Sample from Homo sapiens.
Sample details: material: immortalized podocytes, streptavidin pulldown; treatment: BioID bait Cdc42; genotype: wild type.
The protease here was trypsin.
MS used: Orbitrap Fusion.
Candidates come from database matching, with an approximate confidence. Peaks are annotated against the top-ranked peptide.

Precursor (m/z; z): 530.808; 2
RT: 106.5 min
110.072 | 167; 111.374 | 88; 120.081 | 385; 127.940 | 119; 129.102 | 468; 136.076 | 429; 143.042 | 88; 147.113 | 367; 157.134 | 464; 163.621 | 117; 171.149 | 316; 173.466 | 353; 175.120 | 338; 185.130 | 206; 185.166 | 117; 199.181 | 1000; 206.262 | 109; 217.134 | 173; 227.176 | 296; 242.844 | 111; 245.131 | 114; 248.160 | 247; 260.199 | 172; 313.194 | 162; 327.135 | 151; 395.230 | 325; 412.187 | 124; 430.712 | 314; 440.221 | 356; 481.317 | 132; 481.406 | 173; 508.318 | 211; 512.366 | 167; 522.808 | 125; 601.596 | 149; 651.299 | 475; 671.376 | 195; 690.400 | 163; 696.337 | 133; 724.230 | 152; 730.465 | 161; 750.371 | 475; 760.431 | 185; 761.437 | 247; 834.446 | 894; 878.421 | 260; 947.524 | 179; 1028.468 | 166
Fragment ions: 199.18 (a2), 834.45 (y6), 129.10 (y1-H2O), 136.08 (Y immonium), 120.08 (F immonium), 147.11 (y1), 440.22 (int(LYY)), 395.23 (y3), 227.18 (b2), 248.16 (y2), 508.32 (y4), 671.38 (y5), 947.52 (y7)
What it could be:
1) ILYYIFTK - almost certain
PTMs: none
Molecular formula: C55H81N9O12
Monoisotopic mass: 1059.6005 Da
Matched intensity: 43%
Backbone bonds with an ion: 7 of 7
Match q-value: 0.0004
Taxon: Homo sapiens
Neutral mass: 1059.601 Da
Order taken from the database: none